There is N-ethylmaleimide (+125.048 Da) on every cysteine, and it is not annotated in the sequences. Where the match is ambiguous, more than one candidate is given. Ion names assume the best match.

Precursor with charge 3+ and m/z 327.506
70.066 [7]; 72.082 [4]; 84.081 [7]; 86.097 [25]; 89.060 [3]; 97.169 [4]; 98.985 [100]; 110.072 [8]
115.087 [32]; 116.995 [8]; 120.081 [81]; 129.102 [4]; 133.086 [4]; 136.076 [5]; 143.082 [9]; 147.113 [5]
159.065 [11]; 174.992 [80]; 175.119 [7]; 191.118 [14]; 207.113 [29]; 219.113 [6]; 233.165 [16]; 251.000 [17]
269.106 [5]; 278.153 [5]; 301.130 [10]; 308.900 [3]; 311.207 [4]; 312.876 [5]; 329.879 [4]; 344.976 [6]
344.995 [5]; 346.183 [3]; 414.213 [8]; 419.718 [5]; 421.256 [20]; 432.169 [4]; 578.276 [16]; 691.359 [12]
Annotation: 147.113 y1; 278.153 y2; 578.276 y4; 691.359 y5; 346.183 y5++; 419.718 y6++; 143.082 b2; 129.102 y1-H2O; 115.087 a2; 414.213 int(LYH); 432.169 int(YHM); 84.081 imm. K-NH3; 86.097 imm. L/I; 110.072 imm. H; 120.081 imm. F; 136.076 imm. Y
Proposed sequence: AAFLYHMK [99%]
Modified residues: none
Cleavages seen: 5 of 7
Source protein: Nuclear pore complex protein Nup133 (Nup133, Q9VCW3)
Location: 560-567
Organism: Drosophila melanogaster
Precursor neutral mass: 979.496 Da
Order not fixed by the main ion series: Y5-H6

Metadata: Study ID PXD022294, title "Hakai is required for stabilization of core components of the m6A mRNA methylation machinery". organism=Drosophila melanogaster. Experimental condition: strain: S2R+; material: cells; genotype: control knockdown (lacZ dsRNA). Protease used: trypsin. The peptide ions were fragmented by HCD; the mass spectrometer was Q Exactive Plus.